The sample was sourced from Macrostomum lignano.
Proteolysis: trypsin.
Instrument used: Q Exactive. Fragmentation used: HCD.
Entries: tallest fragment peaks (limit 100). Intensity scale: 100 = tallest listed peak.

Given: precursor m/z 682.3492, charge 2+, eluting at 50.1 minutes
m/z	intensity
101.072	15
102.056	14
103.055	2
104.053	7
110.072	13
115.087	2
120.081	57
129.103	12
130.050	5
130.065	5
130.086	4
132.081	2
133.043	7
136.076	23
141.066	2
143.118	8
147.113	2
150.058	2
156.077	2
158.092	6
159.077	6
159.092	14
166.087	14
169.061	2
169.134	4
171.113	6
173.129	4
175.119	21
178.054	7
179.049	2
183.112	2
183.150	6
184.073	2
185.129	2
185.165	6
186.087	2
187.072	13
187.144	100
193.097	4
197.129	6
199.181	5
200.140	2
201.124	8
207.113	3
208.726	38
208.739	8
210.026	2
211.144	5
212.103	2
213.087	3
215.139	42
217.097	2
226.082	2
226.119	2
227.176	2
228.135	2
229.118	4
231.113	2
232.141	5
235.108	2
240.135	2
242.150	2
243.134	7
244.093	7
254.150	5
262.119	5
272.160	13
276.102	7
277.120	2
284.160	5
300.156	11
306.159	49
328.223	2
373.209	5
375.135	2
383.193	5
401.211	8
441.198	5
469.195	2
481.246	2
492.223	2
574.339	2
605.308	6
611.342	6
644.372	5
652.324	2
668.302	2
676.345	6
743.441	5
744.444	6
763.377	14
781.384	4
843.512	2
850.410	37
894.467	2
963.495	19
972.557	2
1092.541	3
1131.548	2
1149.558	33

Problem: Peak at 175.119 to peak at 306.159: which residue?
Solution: For a gap of 131.040, the match is methionine (M), with residue mass 131.040.

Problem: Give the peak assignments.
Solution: y1+ at 175.119 | y2+ at 306.159 | y4+ at 492.223 | y5+ at 605.308 | y6+ at 676.345 | y7+ at 763.377 | y8+ at 850.410 | y9+ at 963.495 | y10+ at 1092.541 | y11+ at 1149.558 | b2+ at 215.139 | b3+ at 272.160 | y1-NH3+ at 158.092 | y11-H2O+ at 1131.548 | b2-H2O+ at 197.129 | b3-H2O+ at 254.150 | b4-H2O+ at 383.193 | a2+ at 187.144 | int SA-H2O at 141.066 | int LG-CO at 143.118 | int SA at 159.077 | int GE-H2O at 169.061 | int LG at 171.113 | int LS-CO at 173.129 | int LS-H2O at 183.112 | int AL at 185.129 | int GE at 187.072 | int LS at 201.124 | int EL at 243.134 | int LGE at 300.156 | immonium E at 102.056 | immonium M at 104.053

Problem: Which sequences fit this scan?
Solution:
#1 TLGELSSALADMR (near certain)

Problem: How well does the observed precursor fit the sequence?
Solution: The calculated value is m/z 682.3479, and the resulting error is +1.9 ppm.

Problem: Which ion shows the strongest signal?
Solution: The signal at m/z 187.144 corresponds to a2+, namely the first 2 residues (TL), charge 1+, minus CO.